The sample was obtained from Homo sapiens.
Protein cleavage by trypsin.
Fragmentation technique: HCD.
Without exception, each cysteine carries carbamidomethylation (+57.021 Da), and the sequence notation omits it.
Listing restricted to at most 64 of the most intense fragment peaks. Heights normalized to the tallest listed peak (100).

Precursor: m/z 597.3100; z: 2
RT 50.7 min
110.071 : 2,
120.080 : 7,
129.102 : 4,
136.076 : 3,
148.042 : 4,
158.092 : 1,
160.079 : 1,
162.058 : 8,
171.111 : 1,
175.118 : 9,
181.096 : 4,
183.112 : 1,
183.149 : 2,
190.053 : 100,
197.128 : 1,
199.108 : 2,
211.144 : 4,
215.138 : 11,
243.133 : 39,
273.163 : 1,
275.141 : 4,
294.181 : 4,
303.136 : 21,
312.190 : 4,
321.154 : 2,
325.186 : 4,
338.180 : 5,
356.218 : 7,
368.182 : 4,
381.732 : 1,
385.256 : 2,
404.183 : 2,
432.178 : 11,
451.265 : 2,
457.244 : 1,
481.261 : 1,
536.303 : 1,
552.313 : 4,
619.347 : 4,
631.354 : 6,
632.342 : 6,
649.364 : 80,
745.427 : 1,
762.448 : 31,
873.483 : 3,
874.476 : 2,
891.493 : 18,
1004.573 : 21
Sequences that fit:
  (+42.01)-M(+15.99)LELPTIYR (prob. 0.90)
Mods: acetylation on the N-terminus and oxidation on M1
Calculated mass: 1192.6162 Da
Mass error: -9.0 ppm
Bond coverage: 8 of 8
Precursor neutral mass: 1192.605 Da
Fragment annotation:
175.118  y1
338.180  y2
451.265  y3
552.313  y4
649.364  y5
325.186  y5 2+
762.448  y6
381.732  y6 2+
891.493  y7
1004.573  y8
190.053  b1
303.136  b2
432.178  b3
158.092  y1-NH3
321.154  y2-NH3
631.354  y5-H2O
632.342  y5-NH3
745.427  y6-NH3
873.483  y7-H2O
368.182  b3-CH4SO
481.261  b4-CH4SO
162.058  a1
275.141  a2
404.183  a3
171.111  PT-CO internal
181.096  PT-H2O internal
183.149  LP-CO internal
197.128  TI-H2O internal
199.108  PT internal
211.144  LP internal
215.138  TI internal
243.133  LE internal
294.181  LPT-H2O internal
312.190  LPT internal
356.218  LEL internal
136.076  imm. Y